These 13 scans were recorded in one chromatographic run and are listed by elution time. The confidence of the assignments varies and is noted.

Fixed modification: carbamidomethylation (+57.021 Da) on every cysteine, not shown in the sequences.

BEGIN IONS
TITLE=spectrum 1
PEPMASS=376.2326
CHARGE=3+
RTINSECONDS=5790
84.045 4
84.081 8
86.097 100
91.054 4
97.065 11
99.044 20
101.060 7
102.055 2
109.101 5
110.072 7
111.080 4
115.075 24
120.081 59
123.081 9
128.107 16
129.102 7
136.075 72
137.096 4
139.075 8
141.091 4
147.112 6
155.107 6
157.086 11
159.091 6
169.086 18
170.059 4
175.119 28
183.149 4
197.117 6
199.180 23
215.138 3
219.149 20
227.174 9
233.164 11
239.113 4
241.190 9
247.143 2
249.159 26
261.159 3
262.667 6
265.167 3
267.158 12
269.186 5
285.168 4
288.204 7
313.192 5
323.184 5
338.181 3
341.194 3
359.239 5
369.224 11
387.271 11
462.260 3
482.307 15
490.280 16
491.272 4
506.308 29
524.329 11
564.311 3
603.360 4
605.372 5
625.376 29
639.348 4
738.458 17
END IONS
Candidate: no reliable match

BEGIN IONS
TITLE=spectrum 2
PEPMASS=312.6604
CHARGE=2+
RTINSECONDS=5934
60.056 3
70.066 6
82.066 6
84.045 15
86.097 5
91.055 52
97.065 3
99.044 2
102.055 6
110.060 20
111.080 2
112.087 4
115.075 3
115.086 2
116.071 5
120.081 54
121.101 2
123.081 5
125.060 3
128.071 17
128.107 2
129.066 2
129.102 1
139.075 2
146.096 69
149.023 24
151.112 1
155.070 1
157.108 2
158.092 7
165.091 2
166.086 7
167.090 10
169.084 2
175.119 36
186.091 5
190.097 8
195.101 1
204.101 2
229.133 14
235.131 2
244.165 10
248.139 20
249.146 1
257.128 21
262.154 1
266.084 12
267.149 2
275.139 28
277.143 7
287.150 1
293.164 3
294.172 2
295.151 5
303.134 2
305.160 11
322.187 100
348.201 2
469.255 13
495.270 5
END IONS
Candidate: unidentified

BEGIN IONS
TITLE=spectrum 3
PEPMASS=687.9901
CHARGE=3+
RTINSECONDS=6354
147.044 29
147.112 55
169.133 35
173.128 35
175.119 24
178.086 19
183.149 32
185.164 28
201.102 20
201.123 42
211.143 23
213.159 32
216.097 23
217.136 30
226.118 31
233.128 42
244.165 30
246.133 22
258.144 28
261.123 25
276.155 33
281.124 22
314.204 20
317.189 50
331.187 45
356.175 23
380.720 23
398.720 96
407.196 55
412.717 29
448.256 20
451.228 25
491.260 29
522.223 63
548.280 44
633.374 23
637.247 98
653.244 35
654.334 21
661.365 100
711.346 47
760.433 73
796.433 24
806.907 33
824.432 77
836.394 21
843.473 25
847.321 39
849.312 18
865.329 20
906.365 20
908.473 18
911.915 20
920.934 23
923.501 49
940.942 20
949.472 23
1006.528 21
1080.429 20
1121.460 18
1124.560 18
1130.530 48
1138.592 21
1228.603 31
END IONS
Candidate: no reliable match

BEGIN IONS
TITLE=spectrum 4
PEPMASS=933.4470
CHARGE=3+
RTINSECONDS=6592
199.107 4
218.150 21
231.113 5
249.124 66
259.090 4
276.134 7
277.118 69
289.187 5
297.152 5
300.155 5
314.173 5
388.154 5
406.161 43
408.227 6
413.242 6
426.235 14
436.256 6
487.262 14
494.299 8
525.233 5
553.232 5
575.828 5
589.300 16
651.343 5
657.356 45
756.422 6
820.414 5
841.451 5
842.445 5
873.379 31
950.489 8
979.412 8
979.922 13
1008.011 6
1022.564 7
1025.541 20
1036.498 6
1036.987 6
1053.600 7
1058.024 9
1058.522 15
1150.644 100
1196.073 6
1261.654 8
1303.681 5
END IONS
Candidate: not identified

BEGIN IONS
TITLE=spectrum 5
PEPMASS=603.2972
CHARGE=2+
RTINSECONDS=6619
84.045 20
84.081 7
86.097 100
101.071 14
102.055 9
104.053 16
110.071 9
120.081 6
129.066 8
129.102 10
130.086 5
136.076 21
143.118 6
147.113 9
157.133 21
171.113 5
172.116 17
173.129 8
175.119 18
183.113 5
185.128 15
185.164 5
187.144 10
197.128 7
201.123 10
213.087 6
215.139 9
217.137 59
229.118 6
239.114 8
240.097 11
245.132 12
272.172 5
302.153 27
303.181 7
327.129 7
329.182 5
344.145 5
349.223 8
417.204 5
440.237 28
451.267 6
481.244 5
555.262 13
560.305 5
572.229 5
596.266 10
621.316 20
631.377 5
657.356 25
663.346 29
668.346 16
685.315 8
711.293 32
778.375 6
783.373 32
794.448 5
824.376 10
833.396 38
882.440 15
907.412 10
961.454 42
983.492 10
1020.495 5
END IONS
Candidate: unknown

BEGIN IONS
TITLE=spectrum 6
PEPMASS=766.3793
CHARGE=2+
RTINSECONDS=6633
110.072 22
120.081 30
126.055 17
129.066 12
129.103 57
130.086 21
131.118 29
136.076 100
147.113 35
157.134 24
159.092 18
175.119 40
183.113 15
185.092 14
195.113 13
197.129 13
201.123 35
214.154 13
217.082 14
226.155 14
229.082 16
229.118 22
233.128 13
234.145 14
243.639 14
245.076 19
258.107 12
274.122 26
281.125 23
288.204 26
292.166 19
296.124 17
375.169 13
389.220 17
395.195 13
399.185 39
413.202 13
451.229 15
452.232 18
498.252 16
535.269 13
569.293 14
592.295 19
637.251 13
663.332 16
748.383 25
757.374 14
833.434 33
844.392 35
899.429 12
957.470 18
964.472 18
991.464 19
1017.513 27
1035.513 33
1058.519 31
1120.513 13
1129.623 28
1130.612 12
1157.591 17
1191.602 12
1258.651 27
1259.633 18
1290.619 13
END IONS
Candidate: ICTVTSEFSGGFVK, 0.75
Peak annotations:
immonium F	120.081
y(1)-18	129.103
y(1)-17	130.086
y(1)	147.113
b(2)	274.122
b(3)	375.169
precursor-18^2+	757.374
y(9)	957.470
y(10)	1058.519
y(11)	1157.591
y(12)	1258.651

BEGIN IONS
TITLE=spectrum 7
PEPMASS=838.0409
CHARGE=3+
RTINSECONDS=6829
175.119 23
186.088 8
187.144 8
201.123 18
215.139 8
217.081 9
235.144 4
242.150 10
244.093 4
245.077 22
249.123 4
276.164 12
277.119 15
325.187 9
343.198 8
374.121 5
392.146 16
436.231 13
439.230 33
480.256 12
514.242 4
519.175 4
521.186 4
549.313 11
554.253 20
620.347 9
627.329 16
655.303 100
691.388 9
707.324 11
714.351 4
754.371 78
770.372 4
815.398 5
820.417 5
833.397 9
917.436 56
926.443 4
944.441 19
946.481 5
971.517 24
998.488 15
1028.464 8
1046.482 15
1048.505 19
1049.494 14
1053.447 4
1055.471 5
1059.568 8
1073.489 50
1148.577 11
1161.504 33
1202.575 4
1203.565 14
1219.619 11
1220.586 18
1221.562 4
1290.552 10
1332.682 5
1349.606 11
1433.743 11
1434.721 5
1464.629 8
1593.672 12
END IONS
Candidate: unassigned
Several fragments fit a peptide of similar m/z: LQTLATNLLASEASDK, charge 2, m/z 837.95; its peaks: b(2) 242.150, b(3) 343.198, y(7) 707.324, y(11) 1148.577, y(12) 1219.619, y(14) 1433.743

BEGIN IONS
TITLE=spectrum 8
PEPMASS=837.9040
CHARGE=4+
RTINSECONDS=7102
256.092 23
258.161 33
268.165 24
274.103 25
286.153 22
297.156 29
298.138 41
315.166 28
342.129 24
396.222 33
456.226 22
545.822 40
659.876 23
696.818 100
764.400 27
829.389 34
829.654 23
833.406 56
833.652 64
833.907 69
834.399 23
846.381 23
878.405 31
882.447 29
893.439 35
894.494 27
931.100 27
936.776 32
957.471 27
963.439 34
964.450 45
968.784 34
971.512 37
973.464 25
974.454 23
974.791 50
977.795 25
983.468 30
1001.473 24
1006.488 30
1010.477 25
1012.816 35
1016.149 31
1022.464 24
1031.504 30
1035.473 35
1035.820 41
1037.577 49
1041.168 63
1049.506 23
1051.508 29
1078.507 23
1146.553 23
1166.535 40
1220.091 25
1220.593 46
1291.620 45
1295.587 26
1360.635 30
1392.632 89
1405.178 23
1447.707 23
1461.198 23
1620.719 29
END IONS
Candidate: not identified

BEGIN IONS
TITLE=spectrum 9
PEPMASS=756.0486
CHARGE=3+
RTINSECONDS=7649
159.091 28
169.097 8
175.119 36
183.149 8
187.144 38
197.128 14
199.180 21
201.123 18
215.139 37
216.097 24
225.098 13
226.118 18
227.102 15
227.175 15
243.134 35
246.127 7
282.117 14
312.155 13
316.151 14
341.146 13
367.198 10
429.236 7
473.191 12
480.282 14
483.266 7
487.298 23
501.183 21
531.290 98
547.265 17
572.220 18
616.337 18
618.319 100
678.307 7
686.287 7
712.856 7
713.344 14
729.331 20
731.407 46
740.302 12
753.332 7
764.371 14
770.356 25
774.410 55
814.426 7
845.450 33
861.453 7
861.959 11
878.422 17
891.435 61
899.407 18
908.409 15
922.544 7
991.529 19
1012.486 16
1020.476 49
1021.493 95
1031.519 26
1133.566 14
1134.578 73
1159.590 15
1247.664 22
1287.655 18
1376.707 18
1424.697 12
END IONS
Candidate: unidentified

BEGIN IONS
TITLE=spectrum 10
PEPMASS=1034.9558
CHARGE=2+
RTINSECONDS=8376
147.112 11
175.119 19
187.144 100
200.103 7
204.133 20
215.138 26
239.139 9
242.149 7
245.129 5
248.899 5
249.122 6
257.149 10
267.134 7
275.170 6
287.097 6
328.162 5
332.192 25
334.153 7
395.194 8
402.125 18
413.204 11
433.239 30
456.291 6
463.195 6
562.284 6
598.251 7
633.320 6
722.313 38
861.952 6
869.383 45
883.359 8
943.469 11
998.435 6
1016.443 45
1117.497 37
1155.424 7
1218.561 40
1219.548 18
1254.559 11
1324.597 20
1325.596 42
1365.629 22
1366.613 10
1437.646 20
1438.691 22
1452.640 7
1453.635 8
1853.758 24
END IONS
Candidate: unknown

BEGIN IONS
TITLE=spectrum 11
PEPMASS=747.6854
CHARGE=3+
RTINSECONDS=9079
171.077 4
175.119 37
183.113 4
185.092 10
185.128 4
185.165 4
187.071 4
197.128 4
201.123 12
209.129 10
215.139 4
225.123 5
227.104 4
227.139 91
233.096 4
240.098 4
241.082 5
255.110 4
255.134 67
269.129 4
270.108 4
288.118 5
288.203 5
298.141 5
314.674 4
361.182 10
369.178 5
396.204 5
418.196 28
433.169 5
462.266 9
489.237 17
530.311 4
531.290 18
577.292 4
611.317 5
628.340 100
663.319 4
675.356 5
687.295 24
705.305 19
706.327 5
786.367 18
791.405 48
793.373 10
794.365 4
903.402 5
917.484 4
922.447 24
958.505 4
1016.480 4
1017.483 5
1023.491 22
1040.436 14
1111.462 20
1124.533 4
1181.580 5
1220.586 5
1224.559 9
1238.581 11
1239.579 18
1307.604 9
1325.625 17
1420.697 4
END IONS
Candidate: unassigned

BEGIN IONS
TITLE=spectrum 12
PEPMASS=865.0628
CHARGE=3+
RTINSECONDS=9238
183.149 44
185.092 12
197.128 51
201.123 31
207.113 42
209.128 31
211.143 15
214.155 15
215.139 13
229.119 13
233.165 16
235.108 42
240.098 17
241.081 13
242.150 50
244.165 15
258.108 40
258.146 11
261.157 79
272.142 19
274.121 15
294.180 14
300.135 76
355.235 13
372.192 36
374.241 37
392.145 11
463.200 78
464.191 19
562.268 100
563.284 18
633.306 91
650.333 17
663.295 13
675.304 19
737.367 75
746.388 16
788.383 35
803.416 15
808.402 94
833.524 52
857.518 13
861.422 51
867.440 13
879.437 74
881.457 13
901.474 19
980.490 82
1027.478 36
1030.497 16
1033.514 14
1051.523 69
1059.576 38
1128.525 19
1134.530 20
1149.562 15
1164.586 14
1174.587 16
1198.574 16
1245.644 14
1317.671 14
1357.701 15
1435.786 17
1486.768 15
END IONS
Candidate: not identified

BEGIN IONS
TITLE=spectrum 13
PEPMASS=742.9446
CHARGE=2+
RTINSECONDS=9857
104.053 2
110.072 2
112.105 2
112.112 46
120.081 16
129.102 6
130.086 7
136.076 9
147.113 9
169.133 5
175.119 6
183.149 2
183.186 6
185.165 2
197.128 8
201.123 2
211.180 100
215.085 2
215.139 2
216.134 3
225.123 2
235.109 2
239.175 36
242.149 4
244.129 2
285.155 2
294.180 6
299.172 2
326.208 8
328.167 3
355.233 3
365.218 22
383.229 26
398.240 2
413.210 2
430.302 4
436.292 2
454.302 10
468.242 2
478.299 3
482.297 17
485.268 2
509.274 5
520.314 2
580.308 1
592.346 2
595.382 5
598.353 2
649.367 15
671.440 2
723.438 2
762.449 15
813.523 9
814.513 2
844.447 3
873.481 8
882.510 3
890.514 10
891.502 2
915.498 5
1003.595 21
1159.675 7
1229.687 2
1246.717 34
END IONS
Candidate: no peptide assigned

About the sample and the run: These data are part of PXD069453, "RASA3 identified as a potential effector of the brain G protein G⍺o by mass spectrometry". Organism(s): Mus musculus. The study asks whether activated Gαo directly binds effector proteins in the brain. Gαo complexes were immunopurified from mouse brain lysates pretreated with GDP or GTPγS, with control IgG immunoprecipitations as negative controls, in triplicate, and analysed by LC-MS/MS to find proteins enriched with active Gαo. Recorded for this sample: material: whole brain lysate immunoprecipitate; treatment: anti-Gαo IP, GTPγS; dose: 100 µM nucleotide; extract: gel plug in-gel tryptic digest. Digestion: trypsin. Spectra from Q Exactive Plus.